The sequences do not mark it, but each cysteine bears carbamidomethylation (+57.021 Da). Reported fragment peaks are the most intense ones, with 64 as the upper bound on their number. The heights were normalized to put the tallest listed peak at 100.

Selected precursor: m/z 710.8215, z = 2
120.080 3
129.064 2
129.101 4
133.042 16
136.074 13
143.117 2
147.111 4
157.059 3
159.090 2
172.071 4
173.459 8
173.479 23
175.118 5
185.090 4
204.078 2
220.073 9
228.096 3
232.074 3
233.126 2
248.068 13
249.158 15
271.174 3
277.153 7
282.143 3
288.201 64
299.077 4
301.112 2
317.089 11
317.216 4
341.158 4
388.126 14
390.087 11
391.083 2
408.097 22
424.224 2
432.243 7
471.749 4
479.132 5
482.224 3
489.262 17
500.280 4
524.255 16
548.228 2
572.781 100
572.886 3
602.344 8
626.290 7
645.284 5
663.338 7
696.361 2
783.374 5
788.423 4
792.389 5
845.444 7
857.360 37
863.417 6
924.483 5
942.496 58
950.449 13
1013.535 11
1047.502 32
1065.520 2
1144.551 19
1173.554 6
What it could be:
* CSCAPGWIGN(deam)GIK - 99%
PTMs: deamidation on N10
Elemental formula: C60H93N17O19S2
Error: +0.7 ppm
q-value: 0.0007
Organism: Labeo rohita
Observed mass: 1419.628 Da
Order not fixed by the main ion series: C1-S2, G11-I12
Assignments: y9 = 942.50; b3 = 408.10; y5 = 489.26; a1 = 133.04; b2 = 248.07; b3-H2O = 390.09; y10 = 1013.54; a2 = 220.07; y6 = 602.34; y8 = 845.44; y4 = 432.24; int. PGWIGN(deam) = 626.29; y11 = 1173.55; b4 = 479.13; y1 = 147.11; y3 = 317.22; int. PGW = 341.16; y1-H2O = 129.10; y7 = 788.42; y9^2 = 471.75; imm W = 159.09

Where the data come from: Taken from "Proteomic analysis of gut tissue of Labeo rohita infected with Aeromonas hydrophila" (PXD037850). Sample: Labeo rohita. Digest: trypsin. Recorded with HCD fragmentation (instrument: Orbitrap Fusion).